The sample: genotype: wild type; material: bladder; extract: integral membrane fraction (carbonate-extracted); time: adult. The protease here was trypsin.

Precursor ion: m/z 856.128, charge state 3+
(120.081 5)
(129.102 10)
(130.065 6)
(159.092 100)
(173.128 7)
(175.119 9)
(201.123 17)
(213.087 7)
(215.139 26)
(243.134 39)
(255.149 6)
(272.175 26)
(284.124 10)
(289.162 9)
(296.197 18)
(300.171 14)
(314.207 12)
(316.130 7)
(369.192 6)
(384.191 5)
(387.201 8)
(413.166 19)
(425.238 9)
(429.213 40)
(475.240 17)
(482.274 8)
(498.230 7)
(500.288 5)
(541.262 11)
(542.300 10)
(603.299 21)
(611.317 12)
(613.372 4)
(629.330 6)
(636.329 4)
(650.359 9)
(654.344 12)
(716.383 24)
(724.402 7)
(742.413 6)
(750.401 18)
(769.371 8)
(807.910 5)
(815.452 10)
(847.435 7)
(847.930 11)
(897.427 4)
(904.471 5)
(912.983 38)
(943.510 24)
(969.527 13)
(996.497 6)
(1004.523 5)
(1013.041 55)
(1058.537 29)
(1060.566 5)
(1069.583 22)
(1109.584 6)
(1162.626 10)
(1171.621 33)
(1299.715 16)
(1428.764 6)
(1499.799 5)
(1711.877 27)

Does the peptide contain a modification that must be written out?
No, there is none to report.

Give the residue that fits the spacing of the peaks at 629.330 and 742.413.
The match is leucine or isoleucine (L/I): gap 113.083, residue mass 113.084.

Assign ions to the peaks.
y1 +R 175.119, y2 +N 289.162, y3 +W 475.240, y4 +Q 603.299, y5 +L 716.383, y6 +V 815.452, y7 +Q 943.510, y8 +D 1058.537, y9 +L 1171.621, y10 +K 1299.715, y10^2 650.359, y11 +E 1428.764, y12 +A 1499.799, y12^2 750.401, y13^2 +D 807.910, y14 +P 1711.877, y15^2 +L 912.983, y16^2 +L 969.527, y17^2 +S 1013.041, y18^2 +L 1069.583, y19^2 +W 1162.626, b2 +LE 243.134, b3 +W 429.213, b4 +L 542.300, b5 +S 629.330, b6 +L 742.413, y14-H2O^2 847.435, y14-NH3^2 847.930, y15-NH3^2 904.471, y17-NH3^2 1004.523, b5-H2O 611.317, b6-H2O 724.402, a2 215.139, internal-LS-CO 173.128, internal-LS 201.123, internal-PD 213.087, internal-WL-CO 272.175, internal-PDA 284.124, internal-LSL-H2O 296.197, internal-WL 300.171, internal-LSL 314.207, internal-EW 316.130, internal-WLS-H2O 369.192, internal-WLS 387.201, internal-PDAE 413.166, internal-WLSL 500.288, internal-PDAEK 541.262, internal-PDAEKL 654.344, Imm-W 159.092

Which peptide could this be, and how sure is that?
LEWLSLLPDAEKLDQVLQWNR
Certainty: very strong, 99%
Next best: none